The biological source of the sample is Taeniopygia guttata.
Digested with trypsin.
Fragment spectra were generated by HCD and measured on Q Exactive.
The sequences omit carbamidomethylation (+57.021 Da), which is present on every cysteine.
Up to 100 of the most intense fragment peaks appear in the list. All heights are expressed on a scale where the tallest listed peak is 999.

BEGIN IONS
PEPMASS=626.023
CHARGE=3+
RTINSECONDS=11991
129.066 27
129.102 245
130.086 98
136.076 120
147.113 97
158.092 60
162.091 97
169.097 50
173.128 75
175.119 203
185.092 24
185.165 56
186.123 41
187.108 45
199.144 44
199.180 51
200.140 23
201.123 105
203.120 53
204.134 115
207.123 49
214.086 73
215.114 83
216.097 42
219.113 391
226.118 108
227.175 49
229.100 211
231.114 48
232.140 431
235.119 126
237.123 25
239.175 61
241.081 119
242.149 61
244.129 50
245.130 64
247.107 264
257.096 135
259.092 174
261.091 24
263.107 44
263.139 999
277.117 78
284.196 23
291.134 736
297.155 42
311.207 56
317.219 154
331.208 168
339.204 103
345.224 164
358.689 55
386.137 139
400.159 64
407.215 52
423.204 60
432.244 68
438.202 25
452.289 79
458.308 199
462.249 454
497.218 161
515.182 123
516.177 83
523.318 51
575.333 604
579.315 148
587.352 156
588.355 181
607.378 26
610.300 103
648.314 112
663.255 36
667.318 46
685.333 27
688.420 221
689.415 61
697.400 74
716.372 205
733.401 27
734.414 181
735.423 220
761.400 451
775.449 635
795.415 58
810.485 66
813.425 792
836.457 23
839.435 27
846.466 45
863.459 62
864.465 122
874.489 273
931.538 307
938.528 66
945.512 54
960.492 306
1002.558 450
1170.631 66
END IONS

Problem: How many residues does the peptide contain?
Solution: Residue count: 18.

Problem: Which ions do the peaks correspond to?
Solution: {"175.12": "y1 +R", "232.14": "y2 +G", "331.21": "y3 +V", "462.25": "y4 +M", "575.33": "y5 +L", "688.42": "y6 +L", "775.45": "y7 +S", "931.54": "y9 +GV", "423.20": "b3 +KFM(ox)", "648.31": "b6 +PAG", "761.40": "b7 +L", "874.49": "b8 +I", "158.09": "y1-NH3", "215.11": "y2-NH3", "697.40": "b7-CH4SO", "810.49": "b8-CH4SO", "1170.63": "b12-H2O", "733.40": "a7", "938.53": "prec(2+)", "226.12": "PAG internal", "242.15": "AGL internal", "244.13": "GVS internal", "284.20": "GLI internal", "339.20": "PAGL internal", "452.29": "PAGLI internal"}

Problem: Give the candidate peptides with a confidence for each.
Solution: KFM(ox)PAGLIAGVSLLMVGR
Estimated confidence: very high, 99%
Other contenders: none found

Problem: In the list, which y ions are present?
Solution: y1, y2, y3, y4, y5, y6, y7 and y9.

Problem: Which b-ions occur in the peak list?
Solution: b3, b6, b7 and b8.

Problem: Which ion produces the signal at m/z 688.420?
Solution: mz=688.420; ion=y6; description=the last 6 residues (LLMVGR), charge 1+

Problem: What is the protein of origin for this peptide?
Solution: Transmembrane protein 14C (LOC100189937, B5FX49), residues 78 to 95.